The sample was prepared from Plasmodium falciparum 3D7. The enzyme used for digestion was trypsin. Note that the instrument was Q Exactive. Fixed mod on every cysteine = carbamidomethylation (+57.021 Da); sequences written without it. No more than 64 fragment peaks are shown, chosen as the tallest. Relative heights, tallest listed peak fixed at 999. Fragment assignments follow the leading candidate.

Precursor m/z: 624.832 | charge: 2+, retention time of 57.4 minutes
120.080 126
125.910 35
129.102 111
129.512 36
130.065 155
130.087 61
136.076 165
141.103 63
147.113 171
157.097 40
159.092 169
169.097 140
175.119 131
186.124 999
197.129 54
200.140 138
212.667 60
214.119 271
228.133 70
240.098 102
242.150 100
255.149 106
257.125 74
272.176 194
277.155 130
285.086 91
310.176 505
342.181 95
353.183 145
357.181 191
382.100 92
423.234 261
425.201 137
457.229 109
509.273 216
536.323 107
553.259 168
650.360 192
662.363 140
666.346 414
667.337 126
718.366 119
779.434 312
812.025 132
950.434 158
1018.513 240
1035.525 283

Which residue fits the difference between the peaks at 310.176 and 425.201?
Peak-to-peak difference 115.025; matches aspartate (D), residue mass 115.027.

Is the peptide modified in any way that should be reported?
Negative.

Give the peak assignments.
129.102 [y1-18]; 130.087 [y1-17]; 136.076 [immonium Y]; 147.113 [y1]; 186.124 [a2]; 200.140 [int VQ-28]; 214.119 [b2]; 228.133 [int VQ]; 242.150 [int QI]; 257.125 [int QQ]; 310.176 [y2]; 342.181 [b3]; 425.201 [y3]; 509.273 [y8-18(2+)]; 553.259 [y4]; 666.346 [y5]; 779.434 [y6]; 1018.513 [y8-17]

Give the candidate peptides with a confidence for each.
NVQQILQDYK - 0.99